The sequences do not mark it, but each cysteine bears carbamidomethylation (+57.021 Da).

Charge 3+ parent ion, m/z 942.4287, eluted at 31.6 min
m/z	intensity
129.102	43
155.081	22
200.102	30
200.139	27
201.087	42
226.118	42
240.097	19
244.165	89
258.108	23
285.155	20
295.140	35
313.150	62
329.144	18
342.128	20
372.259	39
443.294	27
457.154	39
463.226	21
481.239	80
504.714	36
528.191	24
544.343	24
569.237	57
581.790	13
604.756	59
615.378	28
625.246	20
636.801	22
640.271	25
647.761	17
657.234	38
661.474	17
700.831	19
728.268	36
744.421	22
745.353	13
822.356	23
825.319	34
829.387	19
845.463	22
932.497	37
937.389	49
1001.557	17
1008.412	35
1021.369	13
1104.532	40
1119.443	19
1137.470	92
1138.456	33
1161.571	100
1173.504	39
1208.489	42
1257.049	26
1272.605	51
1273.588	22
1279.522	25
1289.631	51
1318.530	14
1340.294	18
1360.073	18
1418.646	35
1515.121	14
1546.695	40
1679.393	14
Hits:
1. PGASPAPDEDAEAAGAEQGGDSTEATAKPK - 99%
Mods: none
Monoisotopic mass: 2824.2635 Da
Species: Homo sapiens
Observed mass: 2824.264 Da
Matched peaks: 1161.571 = y12 | 1137.470 = b12 | 244.165 = y2 | 481.239 = b6 | 313.150 = b4 | 1289.631 = y13 | 1272.605 = y13-NH3 | 937.389 = b10 | 129.102 = y1-H2O | 201.087 = internal AE | 1208.489 = b13 | 226.118 = b3 | 1104.532 = y11 | 1546.695 = y16 | 457.154 = internal PDED | 372.259 = y3 | 657.234 = internal PDEDAE | 932.497 = y9 | 295.140 = b4-H2O | 1418.646 = y14 | 1008.412 = b11 | 200.102 = internal AAG | 615.378 = y6 | 443.294 = y4 | 200.139 = internal AK | 1257.049 = y26^2 | 1279.522 = b14 | 528.191 = internal PDEDA | 544.343 = y5 | 258.108 = internal EQ | 822.356 = b9 | 636.801 = y13-NH3^2 | 845.463 = y8 | 155.081 = b2 | 744.421 = y7 | 463.226 = b6-H2O | 625.246 = internal PAPDED | 285.155 = a4 | 342.128 = internal PDE | 700.831 = y14-H2O^2 | 1119.443 = b12-H2O | 240.097 = internal EQ-H2O | 329.144 = internal AEQ | 1318.530 = b15-H2O | 745.353 = y15^2

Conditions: Sample organism: Homo sapiens. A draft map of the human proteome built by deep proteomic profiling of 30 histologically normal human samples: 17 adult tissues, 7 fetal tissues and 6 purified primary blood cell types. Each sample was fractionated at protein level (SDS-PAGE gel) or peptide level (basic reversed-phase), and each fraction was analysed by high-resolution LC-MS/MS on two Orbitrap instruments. Sample conditions: clinical group: histologically normal; time: adult; material: retina; extract: basic reversed-phase peptide fractionation; method: basic reversed-phase fractionation, LTQ Orbitrap Elite; fraction: 08. The proteins were cleaved with trypsin. The peptide ions were fragmented by HCD.